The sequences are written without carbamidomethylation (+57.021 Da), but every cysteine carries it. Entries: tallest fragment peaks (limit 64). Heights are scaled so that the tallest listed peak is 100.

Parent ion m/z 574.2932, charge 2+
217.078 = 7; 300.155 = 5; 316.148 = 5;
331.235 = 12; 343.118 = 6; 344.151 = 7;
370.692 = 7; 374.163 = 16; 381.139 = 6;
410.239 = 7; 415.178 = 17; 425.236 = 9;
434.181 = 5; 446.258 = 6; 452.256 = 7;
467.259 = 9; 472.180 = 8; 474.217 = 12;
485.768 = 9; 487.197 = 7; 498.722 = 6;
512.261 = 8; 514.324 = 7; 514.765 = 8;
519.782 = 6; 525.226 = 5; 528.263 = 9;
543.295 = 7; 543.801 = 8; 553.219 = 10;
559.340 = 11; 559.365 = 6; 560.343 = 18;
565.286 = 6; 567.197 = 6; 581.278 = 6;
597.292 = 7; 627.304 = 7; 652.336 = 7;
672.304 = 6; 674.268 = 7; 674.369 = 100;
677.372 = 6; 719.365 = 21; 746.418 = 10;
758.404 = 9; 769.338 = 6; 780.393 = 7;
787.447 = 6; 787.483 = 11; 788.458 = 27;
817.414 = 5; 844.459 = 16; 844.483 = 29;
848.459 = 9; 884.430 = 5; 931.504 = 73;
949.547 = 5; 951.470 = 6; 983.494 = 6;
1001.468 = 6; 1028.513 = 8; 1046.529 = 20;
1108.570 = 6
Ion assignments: y3 (331.235), y4 (446.258), y5 (559.340), y6 (674.369), y7 (787.447), y8 (844.483), y9 (931.504), y10 (1046.529), b2 (217.078), b5 (474.217), b10 (1001.468), y10-H2O (1028.513), y10-H2O++ (514.765), b4-H2O (343.118), prec-H2O++ (565.286), IDA internal (300.155), DIDA internal (415.178)
Proposed peptide: TDSGLDIDALK (confidence 0.99)
Chemical formula: C48H82N12O20
Calculated mass: 1146.5768 Da
Precursor error: -4.3 ppm
Cleavages seen: 9 of 10
Protein match: ATP-dependent transporter SufC (sufC, A0A0H3C8K7)
Organism: Caulobacter vibrioides
Measured neutral mass: 1146.572 Da

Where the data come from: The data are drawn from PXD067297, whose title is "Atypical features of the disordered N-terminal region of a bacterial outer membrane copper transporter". Sample species: Caulobacter vibrioides NA1000. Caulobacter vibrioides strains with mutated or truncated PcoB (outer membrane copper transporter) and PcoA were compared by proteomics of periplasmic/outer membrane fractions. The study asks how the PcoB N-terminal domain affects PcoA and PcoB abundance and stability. Conditions of this sample: strain: NA1000; medium: PYE. Enzymatic digestion was performed using trypsin. Instrument used: timsTOF Pro.